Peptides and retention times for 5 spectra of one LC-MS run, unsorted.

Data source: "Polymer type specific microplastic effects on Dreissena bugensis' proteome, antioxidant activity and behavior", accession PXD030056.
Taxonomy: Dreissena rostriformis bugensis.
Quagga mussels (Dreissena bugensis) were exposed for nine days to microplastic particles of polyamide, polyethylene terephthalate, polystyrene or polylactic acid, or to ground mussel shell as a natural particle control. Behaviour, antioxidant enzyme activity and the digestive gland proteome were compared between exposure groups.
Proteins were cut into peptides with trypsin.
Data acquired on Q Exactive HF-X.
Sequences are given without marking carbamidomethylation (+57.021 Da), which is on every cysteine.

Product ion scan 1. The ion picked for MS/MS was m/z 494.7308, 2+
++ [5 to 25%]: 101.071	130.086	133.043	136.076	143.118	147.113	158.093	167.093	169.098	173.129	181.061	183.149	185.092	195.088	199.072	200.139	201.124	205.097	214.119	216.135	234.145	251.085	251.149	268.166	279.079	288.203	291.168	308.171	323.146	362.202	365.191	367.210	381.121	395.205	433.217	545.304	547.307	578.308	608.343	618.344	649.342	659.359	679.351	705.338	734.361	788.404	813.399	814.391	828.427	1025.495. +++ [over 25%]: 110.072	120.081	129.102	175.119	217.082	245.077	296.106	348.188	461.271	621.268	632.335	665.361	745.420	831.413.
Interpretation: CYGFIGGSK (very strong)
Fragment assignments: 147.11: y1, 234.15: y2, 291.17: y3, 348.19: y4, 461.27: y5, 608.34: y6, 665.36: y7, 828.43: y8, 381.12: b3, 129.10: y1-H2O, 130.09: y1-NH3, 216.14: y2-H2O, 133.04: a1, 296.11: a2, 120.08: F immonium, 136.08: Y immonium
Retention time: 64.4 min

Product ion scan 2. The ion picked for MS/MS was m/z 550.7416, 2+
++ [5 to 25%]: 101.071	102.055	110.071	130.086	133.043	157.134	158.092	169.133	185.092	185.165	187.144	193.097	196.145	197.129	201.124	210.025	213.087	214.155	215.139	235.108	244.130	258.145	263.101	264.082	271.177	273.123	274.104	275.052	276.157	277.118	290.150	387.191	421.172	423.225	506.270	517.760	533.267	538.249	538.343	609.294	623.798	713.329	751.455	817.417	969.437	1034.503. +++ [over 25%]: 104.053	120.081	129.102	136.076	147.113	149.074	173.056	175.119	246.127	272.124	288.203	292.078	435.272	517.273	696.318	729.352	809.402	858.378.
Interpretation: MCISADFEK (very strong)
Fragment assignments: 147.11: y1, 276.16: y2, 423.23: y3, 538.25: y4, 609.29: y5, 696.32: y6, 809.40: y7, 969.44: y8, 292.08: b2, 129.10: y1-H2O, 130.09: y1-NH3, 258.15: y2-H2O, 264.08: a2, 274.10: internal SAD, 387.19: internal ISAD, 421.17: internal SADF, 102.06: E immonium, 104.05: M immonium, 120.08: F immonium, 133.04: C(cam) immonium
Retention time: 75.0 min

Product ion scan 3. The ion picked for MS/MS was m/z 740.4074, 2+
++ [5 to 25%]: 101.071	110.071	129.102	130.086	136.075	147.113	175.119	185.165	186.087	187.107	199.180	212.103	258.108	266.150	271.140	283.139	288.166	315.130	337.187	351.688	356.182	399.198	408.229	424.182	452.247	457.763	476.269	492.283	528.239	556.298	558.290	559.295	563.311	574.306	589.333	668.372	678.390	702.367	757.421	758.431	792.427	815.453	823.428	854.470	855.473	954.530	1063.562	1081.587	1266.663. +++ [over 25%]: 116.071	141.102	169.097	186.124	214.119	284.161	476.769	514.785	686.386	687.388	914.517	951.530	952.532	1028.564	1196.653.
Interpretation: HVHSLQLVNPAPAP (very strong)
Fragment assignments: 116.07: y1, 187.11: y2, 284.16: y3, 452.25: y5, 574.31: b5, 702.37: b6, 815.45: b7, 408.23: b7^2, 914.52: b8, 457.76: b8^2, 1028.56: b9, 514.79: b9^2, 563.31: b10^2, 1196.65: b11, 169.10: y2-H2O, 266.15: y3-H2O, 337.19: y4-H2O, 356.18: b3-H2O, 556.30: b5-H2O, 283.14: internal NPA, 101.07: Q immonium, 110.07: H immonium
Retention time: 68.2 min

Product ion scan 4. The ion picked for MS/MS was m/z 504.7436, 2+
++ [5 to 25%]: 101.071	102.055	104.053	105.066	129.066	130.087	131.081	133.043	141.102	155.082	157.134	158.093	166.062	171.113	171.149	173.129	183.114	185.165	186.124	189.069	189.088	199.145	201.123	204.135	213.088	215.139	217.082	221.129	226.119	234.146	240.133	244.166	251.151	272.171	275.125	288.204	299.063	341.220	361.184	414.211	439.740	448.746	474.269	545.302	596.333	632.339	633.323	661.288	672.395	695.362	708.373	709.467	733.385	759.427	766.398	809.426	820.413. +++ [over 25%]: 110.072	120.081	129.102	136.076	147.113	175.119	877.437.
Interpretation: MGSTSALADR (very strong)
Fragment assignments: 175.12: y1, 361.18: y3, 474.27: y4, 545.30: y5, 632.34: y6, 733.39: y7, 820.41: y8, 877.44: y9, 189.07: b2, 158.09: y1-NH3, 104.05: M immonium
Retention time: 40.4 min

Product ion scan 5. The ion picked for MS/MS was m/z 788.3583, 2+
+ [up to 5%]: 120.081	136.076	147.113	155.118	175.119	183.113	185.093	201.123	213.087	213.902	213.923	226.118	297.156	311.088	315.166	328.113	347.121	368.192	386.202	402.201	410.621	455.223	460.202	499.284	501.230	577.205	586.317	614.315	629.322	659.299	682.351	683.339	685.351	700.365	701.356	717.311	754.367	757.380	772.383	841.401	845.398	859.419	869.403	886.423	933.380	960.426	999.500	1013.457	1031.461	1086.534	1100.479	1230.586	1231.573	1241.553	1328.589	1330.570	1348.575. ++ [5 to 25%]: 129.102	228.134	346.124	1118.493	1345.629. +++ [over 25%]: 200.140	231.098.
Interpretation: NLSADKAGELSGSDPD (very strong)
Fragment assignments: 231.10: y2, 346.12: y3, 577.21: y6, 1348.58: y14, 228.13: b2, 315.17: b3, 386.20: b4, 501.23: b5, 629.32: b6, 700.37: b7, 757.38: b8, 886.42: b9, 999.50: b10, 1086.53: b11, 1230.59: b13, 1345.63: b14, 213.09: y2-H2O, 328.11: y3-H2O, 1330.57: y14-H2O, 297.16: b3-H2O, 368.19: b4-H2O, 682.35: b7-H2O, 683.34: b7-NH3, 869.40: b9-NH3, 1328.59: b14-NH3, 200.14: a2, 183.11: internal LS-H2O, 201.12: internal LS, 347.12: internal SGSD
Retention time: 58.9 min